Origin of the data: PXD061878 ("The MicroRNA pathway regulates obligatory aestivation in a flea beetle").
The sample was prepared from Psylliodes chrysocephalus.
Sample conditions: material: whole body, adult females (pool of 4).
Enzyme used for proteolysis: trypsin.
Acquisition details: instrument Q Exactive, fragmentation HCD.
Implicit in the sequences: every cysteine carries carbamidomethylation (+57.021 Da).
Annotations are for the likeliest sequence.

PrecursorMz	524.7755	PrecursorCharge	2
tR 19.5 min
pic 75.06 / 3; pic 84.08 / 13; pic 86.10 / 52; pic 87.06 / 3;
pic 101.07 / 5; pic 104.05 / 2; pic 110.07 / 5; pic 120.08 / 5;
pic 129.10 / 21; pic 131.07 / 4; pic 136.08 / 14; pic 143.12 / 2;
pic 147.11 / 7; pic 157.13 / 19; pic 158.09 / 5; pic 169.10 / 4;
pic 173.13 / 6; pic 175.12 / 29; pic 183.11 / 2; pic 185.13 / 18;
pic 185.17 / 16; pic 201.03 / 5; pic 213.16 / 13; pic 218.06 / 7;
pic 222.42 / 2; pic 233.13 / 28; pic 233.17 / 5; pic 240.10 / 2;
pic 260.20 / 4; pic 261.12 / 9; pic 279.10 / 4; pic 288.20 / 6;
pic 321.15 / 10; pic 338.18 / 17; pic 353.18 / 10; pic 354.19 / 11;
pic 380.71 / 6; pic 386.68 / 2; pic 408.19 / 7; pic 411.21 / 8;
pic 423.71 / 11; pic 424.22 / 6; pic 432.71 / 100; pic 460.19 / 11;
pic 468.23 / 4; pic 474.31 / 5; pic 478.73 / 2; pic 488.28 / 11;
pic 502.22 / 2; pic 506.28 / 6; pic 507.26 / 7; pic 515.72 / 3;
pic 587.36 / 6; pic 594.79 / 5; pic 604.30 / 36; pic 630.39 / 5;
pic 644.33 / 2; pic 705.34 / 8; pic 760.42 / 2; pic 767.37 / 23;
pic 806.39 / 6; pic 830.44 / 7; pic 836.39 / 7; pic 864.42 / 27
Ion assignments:
175.12: y(1) +R
604.30: y(5)
767.37: y(6) +Y
864.42: y(7) +P
432.71: y(7)^2
468.23: y(8)^2 +A
185.13: b(2) +IA
158.09: y(1)-NH3
423.71: y(7)-H2O^2
157.13: a(2)
169.10: internal-AP
233.13: internal-PY-CO
261.12: internal-PY
86.10: Imm-L/I
87.06: Imm-N
136.08: Imm-Y
Candidate peptides:
1. IAPYSNVER: 99%
Chemical formula: C46H73N13O15; Monoisotopic mass: 1047.5349 Da; Source protein: coproporphyrinogen oxidase (PSYICH_LOCUS5007, A0A9P0CPK1); Measured neutral mass: 1047.536 Da